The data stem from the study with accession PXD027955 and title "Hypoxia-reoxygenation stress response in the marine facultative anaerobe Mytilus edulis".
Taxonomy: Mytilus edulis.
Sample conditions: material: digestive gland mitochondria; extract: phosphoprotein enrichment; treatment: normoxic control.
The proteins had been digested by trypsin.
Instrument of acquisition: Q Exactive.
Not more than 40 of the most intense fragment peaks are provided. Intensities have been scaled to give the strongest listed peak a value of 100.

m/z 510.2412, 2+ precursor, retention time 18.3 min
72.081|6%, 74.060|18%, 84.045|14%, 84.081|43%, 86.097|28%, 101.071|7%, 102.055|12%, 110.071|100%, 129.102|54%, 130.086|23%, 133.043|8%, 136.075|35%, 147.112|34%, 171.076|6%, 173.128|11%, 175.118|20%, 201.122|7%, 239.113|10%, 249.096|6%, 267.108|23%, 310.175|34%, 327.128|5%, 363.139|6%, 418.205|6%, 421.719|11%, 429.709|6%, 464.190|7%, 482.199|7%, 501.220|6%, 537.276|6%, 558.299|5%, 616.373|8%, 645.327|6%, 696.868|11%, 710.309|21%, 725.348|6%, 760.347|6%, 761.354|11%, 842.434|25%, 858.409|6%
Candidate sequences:
1. HENTIDYK: 99%
Mods: none
Elemental formula: C44H66N12O16
Calculated mass: 1018.4720 Da
Matched intensity: 72%
Bond coverage: 4 of 7
Measured neutral mass: 1018.468 Da
Order not shown by the fragments: H1-E2, N3-T4, I5-D6
Fragment matches: 147.11 (y(1)), 310.18 (y(2)), 267.11 (b(2)), 482.20 (b(4)), 710.31 (b(6)), 129.10 (y(1)-H2O), 130.09 (y(1)-NH3), 249.10 (b(2)-H2O), 363.14 (b(3)-H2O), 464.19 (b(4)-H2O), 239.11 (a(2)), 74.06 (immonium T), 84.05 (immonium E-H2O), 84.08 (immonium K-NH3), 86.10 (immonium L/I), 102.06 (immonium E), 110.07 (immonium H), 136.08 (immonium Y)